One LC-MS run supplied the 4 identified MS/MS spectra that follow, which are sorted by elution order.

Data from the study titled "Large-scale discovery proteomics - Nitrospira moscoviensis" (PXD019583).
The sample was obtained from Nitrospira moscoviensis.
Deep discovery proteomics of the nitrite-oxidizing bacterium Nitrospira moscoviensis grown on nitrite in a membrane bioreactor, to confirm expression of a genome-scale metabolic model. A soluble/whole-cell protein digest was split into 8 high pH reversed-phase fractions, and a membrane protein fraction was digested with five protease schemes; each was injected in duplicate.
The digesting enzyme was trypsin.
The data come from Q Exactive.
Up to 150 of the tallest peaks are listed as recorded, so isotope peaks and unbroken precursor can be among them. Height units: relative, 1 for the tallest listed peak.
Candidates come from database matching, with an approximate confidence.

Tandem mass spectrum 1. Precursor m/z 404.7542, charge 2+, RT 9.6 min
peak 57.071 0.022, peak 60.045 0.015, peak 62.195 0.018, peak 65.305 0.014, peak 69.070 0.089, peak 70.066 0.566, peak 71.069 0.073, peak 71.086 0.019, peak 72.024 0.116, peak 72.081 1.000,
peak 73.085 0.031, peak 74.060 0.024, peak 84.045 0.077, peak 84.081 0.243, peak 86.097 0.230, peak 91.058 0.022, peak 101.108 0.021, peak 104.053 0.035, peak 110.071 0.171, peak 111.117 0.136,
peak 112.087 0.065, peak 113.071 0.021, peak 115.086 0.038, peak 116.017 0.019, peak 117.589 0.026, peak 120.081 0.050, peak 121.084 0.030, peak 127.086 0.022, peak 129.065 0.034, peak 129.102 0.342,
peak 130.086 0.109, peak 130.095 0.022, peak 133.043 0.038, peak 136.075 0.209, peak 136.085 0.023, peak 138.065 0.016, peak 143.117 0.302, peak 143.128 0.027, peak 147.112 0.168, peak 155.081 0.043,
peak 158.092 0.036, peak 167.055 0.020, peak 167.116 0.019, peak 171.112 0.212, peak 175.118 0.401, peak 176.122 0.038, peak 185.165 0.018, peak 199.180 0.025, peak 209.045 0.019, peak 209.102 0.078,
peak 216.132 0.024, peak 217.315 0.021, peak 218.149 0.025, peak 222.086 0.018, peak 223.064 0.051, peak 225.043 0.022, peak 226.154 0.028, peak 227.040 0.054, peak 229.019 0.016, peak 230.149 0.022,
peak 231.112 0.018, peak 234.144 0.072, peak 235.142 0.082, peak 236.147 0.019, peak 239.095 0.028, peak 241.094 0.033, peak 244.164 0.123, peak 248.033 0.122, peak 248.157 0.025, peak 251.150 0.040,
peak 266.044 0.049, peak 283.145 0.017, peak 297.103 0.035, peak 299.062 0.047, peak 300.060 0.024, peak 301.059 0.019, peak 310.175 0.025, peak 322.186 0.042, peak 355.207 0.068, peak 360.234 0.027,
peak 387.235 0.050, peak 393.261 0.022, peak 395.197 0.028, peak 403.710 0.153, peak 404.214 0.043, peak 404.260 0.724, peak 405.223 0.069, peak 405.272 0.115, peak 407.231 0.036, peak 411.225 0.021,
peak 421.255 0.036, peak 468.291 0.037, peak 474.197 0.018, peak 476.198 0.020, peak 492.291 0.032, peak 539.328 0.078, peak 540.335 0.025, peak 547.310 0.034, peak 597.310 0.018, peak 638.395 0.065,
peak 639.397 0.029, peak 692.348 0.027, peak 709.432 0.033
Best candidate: VAVALHAK
Assignment confidence: 0.99
Mods: none
Formula: C37H65N11O9
Organism: Nitrospira moscoviensis
Order not shown by the fragments: none
Identified fragments: 147.112 y1; 218.149 y2; 355.207 y3; 468.291 y4; 539.328 y5; 638.395 y6; 709.432 y7; 171.112 b2; 129.102 y1-H2O; 130.086 y1-NH3; 143.117 a2; 322.186 int. ALH; 421.255 int. VALH; 72.081 V immonium; 84.081 K-NH3 immonium; 86.097 L/I immonium; 101.108 K immonium; 110.071 H immonium; 73.085 V immonium 13C; 540.335 y5 13C; 639.397 y6 13C

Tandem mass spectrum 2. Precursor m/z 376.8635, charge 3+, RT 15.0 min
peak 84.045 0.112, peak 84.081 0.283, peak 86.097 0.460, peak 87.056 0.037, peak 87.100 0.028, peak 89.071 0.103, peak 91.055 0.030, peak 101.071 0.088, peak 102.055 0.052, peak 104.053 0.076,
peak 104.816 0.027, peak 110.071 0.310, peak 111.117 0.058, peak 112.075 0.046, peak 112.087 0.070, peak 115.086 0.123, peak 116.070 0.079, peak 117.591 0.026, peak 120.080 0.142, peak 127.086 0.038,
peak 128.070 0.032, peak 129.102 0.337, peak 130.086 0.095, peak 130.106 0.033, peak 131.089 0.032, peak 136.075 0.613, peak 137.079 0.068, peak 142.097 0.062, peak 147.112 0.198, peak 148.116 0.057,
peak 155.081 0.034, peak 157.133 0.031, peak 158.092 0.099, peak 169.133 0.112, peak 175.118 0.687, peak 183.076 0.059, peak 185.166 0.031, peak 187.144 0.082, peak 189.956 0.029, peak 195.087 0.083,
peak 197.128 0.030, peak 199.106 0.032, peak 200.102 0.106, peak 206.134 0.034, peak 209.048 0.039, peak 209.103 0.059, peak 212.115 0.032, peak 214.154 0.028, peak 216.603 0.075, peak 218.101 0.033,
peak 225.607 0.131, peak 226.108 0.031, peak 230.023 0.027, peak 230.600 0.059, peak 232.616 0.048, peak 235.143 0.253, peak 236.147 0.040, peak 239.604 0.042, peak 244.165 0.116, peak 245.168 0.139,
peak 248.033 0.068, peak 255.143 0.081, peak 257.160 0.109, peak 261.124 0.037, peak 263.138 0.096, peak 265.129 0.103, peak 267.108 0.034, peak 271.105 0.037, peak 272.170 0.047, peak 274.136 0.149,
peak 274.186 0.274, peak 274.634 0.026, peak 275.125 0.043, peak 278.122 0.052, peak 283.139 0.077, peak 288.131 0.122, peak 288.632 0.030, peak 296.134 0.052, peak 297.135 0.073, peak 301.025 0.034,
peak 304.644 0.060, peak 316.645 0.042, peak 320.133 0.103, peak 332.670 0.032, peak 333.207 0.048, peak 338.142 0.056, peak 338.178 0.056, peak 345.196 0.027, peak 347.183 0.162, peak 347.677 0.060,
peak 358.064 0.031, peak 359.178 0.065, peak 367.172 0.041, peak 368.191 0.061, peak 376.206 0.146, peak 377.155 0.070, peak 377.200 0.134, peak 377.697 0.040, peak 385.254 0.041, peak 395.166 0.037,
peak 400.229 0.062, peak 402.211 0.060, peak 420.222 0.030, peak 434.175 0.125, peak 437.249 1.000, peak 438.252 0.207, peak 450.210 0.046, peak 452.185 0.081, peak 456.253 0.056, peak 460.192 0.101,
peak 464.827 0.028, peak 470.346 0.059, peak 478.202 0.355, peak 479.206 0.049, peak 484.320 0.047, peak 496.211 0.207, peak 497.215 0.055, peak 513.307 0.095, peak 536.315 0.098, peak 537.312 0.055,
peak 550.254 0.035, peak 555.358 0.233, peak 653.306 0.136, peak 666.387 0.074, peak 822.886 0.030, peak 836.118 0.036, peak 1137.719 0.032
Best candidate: EAHGTPVYVR
Assignment confidence: 0.99
Mods: none
Formula: C50H77N15O15
Organism: Nitrospira moscoviensis
Order not shown by the fragments: E1-H3
Identified fragments: 175.118 y1; 274.186 y2; 437.249 y3; 536.315 y4; 338.142 b3; 395.166 b4; 496.211 b5; 297.135 b6 2+; 158.092 y1-NH3; 257.160 y2-NH3; 420.222 y3-NH3; 183.076 b2-H2O; 320.133 b3-H2O; 478.202 b5-H2O; 239.604 b5-H2O 2+; 288.131 b6-H2O 2+; 102.055 a1; 367.172 a4; 278.122 int. HGT-H2O; 296.134 int. HGT; 84.045 E-H2O immonium; 110.071 H immonium; 112.087 R-NH3 immonium; 136.075 Y immonium; 137.079 Y immonium 13C; 288.632 b6-H2O 2+ 13C; 438.252 y3 13C; 479.206 b5-H2O 13C; 497.215 b5 13C

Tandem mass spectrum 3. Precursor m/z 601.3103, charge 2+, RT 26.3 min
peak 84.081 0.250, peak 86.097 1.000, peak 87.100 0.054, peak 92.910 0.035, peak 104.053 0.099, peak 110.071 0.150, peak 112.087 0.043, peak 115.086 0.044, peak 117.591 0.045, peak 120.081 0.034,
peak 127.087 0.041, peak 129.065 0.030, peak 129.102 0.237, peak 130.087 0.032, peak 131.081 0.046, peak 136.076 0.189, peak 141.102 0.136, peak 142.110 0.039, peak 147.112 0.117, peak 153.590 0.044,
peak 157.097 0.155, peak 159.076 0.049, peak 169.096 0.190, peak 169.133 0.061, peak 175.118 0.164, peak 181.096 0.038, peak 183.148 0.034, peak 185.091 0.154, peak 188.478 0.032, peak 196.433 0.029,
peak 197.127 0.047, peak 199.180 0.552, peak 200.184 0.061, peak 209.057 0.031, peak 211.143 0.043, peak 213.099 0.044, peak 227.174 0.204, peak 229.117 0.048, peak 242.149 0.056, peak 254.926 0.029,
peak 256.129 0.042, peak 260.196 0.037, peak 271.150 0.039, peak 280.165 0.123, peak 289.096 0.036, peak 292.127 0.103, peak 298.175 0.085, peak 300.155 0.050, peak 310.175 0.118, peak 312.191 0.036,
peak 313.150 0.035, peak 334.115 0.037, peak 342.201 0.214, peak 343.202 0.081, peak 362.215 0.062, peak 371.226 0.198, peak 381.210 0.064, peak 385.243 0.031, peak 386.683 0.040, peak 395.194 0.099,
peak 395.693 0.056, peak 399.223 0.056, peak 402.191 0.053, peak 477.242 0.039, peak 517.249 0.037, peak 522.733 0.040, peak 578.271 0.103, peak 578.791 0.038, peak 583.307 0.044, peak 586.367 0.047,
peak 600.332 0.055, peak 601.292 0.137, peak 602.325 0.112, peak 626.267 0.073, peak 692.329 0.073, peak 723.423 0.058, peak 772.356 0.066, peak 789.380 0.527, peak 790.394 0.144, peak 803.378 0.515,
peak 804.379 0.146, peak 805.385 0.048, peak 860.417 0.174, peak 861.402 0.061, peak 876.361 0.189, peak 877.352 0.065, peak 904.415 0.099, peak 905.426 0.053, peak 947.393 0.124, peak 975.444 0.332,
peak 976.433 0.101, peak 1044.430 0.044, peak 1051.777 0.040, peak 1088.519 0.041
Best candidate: LLDAPNTSQSR
Assignment confidence: 0.99
Mods: none
Formula: C49H84N16O19
Organism: Nitrospira moscoviensis
Order not shown by the fragments: N6-T7, S8-S10
Identified fragments: 175.118 y1; 477.242 y4; 692.329 y6; 789.380 y7; 395.194 y7 2+; 860.417 y8; 975.444 y9; 1088.519 y10; 227.174 b2; 342.201 b3; 772.356 y7-NH3; 386.683 y7-NH3 2+; 199.180 a2; 300.155 int. LDA; 313.150 int. PNT; 86.097 L/I immonium; 112.087 R-NH3 immonium; 87.100 L/I immonium 13C; 200.184 a2 13C; 343.202 b3 13C; 395.693 y7 2+ 13C

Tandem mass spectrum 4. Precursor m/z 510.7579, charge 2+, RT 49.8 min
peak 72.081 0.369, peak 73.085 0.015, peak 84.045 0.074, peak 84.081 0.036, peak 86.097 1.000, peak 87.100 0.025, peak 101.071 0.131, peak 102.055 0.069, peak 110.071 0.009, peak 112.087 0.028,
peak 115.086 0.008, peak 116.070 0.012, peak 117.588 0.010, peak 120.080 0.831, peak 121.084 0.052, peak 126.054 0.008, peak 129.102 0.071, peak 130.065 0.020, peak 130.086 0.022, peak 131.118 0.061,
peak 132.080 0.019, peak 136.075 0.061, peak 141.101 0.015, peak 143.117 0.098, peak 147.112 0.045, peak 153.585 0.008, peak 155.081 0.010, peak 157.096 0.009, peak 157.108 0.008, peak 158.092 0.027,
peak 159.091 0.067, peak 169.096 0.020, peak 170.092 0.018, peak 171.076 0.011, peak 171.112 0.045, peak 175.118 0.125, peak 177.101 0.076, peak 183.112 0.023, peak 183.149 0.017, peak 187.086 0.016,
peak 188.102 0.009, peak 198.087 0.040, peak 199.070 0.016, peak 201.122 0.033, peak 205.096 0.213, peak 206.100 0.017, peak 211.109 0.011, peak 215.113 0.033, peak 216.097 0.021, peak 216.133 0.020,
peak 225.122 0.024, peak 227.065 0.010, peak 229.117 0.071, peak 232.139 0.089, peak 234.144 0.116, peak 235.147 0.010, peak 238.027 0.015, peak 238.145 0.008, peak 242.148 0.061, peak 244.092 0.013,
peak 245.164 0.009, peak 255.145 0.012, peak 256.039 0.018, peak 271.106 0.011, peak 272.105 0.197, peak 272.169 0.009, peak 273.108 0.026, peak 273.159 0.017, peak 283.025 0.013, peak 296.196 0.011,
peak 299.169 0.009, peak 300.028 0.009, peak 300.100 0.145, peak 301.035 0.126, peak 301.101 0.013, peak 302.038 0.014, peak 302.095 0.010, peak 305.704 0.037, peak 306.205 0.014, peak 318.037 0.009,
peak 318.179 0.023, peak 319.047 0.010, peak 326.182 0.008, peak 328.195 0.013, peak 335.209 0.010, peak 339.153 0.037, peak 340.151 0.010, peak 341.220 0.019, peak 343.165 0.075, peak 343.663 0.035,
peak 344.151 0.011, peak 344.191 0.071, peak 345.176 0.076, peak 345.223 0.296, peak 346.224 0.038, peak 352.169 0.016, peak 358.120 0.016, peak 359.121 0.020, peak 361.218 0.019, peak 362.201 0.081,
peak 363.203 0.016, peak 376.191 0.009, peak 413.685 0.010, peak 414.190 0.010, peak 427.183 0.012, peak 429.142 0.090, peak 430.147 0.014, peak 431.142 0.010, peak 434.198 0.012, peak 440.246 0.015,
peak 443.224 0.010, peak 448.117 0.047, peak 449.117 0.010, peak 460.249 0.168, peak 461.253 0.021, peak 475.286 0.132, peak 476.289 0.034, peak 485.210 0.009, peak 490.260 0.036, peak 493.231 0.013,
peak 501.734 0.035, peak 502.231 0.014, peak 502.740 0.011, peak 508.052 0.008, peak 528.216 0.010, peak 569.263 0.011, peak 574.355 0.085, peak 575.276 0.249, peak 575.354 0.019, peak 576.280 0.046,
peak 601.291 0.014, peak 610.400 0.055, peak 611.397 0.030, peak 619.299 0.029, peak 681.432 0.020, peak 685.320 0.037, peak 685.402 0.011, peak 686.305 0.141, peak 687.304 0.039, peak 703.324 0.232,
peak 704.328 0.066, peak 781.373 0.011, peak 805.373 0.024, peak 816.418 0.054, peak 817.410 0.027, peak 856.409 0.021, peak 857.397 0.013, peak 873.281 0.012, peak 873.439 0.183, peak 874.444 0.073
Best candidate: FGLQDDLGR
Assignment confidence: 0.99
Mods: none
Formula: C44H69N13O15
Organism: Nitrospira moscoviensis
Order not shown by the fragments: none
Identified fragments: 175.118 y1; 232.139 y2; 345.223 y3; 460.249 y4; 575.276 y5; 352.169 y6 2+; 816.418 y7; 873.439 y8; 205.096 b2; 318.179 b3; 157.108 y1-H2O; 158.092 y1-NH3; 215.113 y2-NH3; 328.195 y3-NH3; 443.224 y4-NH3; 685.320 y6-H2O; 686.305 y6-NH3; 343.165 y6-H2O 2+; 856.409 y8-NH3; 187.086 b2-H2O; 177.101 a2; 143.117 int. GL-CO; 171.112 int. GL; 201.122 int. DL-CO; 216.097 int. QD-CO; 229.117 int. DL; 242.148 int. LQ; 244.092 int. QD; 299.169 int. GLQ; 359.121 int. QDD; 84.045 Q-NH3 immonium; 86.097 L/I immonium; 101.071 Q immonium; 112.087 R-NH3 immonium; 120.080 F immonium; 87.100 L/I immonium 13C; 121.084 F immonium 13C; 206.100 b2 13C; 343.663 y6-H2O 2+ 13C; 346.224 y3 13C; 461.253 y4 13C; 576.280 y5 13C; 687.304 y6-NH3 13C; 874.444 y8 13C